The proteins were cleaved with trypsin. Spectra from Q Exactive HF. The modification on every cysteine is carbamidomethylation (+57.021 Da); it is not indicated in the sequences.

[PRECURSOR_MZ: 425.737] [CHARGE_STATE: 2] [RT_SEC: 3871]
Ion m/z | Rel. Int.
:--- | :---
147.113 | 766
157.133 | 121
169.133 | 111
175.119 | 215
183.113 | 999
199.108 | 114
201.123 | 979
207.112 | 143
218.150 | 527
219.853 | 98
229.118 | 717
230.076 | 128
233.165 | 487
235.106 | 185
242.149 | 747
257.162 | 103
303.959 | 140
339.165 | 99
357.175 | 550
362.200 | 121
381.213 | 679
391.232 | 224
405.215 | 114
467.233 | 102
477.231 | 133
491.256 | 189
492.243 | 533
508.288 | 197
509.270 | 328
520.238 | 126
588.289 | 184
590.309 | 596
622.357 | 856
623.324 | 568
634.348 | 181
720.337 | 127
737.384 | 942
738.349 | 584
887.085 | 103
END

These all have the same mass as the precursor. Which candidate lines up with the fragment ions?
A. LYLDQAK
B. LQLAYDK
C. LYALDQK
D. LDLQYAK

Selected: D, LDLQYAK. Matched b and y ions: 3 for A, 3 for B, 2 for C and 7 for D.

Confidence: firm, 99%
Fragment assignments: 147.11 y1; 201.12 a2; 207.11 YA-CO internal; 218.15 y2; 229.12 b2; 235.11 YA internal; 242.15 LQ internal; 357.18 DLQ internal; 381.21 y3; 405.22 LQY internal; 492.24 y4-NH3; 509.27 y4; 520.24 DLQY internal; 622.36 y5; 737.38 y6